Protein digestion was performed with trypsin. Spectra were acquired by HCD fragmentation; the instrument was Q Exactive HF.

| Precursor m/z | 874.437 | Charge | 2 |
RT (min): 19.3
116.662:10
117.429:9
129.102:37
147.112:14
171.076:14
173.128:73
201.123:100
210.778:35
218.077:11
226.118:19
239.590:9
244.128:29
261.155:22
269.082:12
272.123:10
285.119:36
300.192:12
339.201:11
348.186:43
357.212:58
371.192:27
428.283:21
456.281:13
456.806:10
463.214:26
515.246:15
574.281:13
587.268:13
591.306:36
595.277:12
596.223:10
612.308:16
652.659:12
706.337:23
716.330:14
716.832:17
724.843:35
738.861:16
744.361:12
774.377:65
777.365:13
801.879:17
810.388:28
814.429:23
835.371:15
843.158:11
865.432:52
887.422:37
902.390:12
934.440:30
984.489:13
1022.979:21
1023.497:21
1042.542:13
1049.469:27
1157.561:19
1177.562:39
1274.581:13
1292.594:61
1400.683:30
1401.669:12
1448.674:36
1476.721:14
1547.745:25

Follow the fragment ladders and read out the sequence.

The 2+ precursor ion, m/z 874.437, has neutral mass 1746.859 Da.

In the y series, reading runs from the C-terminus and begins at water plus a proton (19.018):
y1 147.112: +128.094 = K
y2 261.155: +114.043 = N
y3 348.186: +87.031 = S
y4 463.214: +115.028 = D
y5 591.306: +128.092 = K
y6 706.337: +115.031 = D
y7 835.371: +129.034 = E
y8 934.440: +99.069 = V
y9 1049.469: +115.029 = D
y10 1177.562: +128.093 = K
y11 1292.594: +115.032 = D
y13 1448.674: +156.080 = a mass that would fit G + V
y14 1547.745: +99.071 = V
Delta (MH+ - last y): 200.12 = a mass that would fit L/I + S, or T + V

From a start of one proton (1.007), the b ions read from the N-terminal end:
b2 201.123: +200.116 = a mass that would fit L/I + S, or T + V
b3 300.192: +99.069 = V
b4 357.212: +57.020 = G
b5 456.281: +99.069 = V
b? 814.429: +358.148 = a gap that this step does not resolve
b? 1042.542: +228.113 = a mass that would fit D + L/I, or E + V, or M + P
b? 1157.561: +115.019 = D
b? 1400.683: +243.122 = a mass that would fit D + K, or R + S
Interval from the last b ion to the full peptide (MH+ less H2O): 329.17 = a gap that this step does not resolve

Together the steps give {200.116}VGVDKDVEDKDSNK, with each open stretch written as its mass.

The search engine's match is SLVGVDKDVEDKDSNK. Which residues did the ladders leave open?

- SL: calculated 200.116, observed 200.116
Peptide mass: 1746.864 Da (calculated).

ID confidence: 99%
Peak assignments:
| m/z | ion |
|---|---|
| 201.12 | b2 |
| 173.13 | a2 |
| 774.38 | y14++ |
| 1292.59 | y11 |
| 357.21 | b4 |
| 865.43 | parent-H2O++ |
| 348.19 | y3 |
| 1177.56 | y10 |
| 129.10 | y1-H2O |
| 591.31 | y5 |
| 1448.67 | y13 |
| 724.84 | y13++ |
| 934.44 | y8 |
| 1400.68 | b13 |
| 244.13 | y2-NH3 |
| 371.19 | int VGVD |
| 1049.47 | y9 |
| 463.21 | y4 |
| 1547.75 | y14 |
| 814.43 | b8 |
| 706.34 | y6 |
| 261.16 | y2 |
| 428.28 | a5 |
| 1157.56 | b11 |
| 716.83 | y13-NH3++ iso1 |
| 835.37 | y7 |
| 716.33 | y13-NH3++ |
| 147.11 | y1 |
| 1274.58 | y11-H2O |
| 574.28 | y5-NH3 |
| 456.28 | b5 |
| 1042.54 | b10 |
| 744.36 | b14++ |
| 300.19 | b3 |
| 339.20 | b4-H2O |
| 272.12 | int GVD |